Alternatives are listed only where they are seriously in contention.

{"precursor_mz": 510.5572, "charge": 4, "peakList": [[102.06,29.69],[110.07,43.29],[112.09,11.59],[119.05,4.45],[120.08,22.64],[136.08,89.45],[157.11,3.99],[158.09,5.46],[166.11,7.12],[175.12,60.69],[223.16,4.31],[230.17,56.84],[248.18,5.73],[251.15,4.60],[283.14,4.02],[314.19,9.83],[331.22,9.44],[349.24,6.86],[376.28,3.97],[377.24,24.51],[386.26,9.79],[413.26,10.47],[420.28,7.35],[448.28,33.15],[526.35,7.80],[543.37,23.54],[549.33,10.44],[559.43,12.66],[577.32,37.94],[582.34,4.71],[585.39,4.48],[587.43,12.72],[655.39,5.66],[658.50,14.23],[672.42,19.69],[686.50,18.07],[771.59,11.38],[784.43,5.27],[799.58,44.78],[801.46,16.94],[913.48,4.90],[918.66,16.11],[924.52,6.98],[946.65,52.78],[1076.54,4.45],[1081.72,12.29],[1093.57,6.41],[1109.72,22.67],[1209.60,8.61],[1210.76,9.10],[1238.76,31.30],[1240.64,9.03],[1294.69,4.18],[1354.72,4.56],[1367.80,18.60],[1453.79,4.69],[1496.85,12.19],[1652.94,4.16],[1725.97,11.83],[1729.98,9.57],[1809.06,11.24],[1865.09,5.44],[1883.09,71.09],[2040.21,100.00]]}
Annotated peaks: 102.06: imm E, 112.09: imm R-NH3, 120.08: imm F, 136.08: imm Y, 157.11: y1-H2O, 158.09: y1-NH3, 166.11: y2 2+, 175.12: y1, 230.17: whole tag, 314.19: y2-NH3, 331.22: y2, 413.26: y3-NH3, 526.35: y4-NH3, 543.37: y4, 559.43: a1, 587.43: b1, 655.39: y5-NH3, 658.50: a2, 672.42: y5, 686.50: b2, 771.59: a3, 784.43: y6-NH3, 799.58: b3, 801.46: y6, 913.48: y7-NH3, 918.66: a4, 946.65: b4, 1076.54: y8-NH3, 1081.72: a5, 1093.57: y8, 1109.72: b5, 1210.76: a6, 1238.76: b6, 1240.64: y9, 1367.80: b7, 1496.85: b8, 1865.09: b11
ID: [+229.1629]-K[+229.1629]VLFYEEELVRR [0.99]
Error: +0.8 ppm; Matched intensity: 62%; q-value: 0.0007; Protein: Serine/threonine-protein kinase MRCK beta (CDC42BPB, Q9Y5S2); Location: 693-704; Measured neutral mass: 2038.200 Da

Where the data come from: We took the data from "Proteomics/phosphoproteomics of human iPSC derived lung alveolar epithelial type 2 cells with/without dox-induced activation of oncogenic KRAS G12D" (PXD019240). The sample derives from Homo sapiens. Sample details: strain: iPSC line with NKX2-1 GFP and SFTPC tdTomato reporters; material: iPSC-derived alveolar epithelial type 2 cells; genotype: doxycycline-inducible KRAS G12D in AAVS1; extract: whole proteome; tmt mix: doxycycline vs vehicle. Peptides were generated by digestion with trypsin. For these measurements the instrument was Q Exactive HF-X. Fragment peaks have been charge-reduced to 1+ wherever their charge could be determined.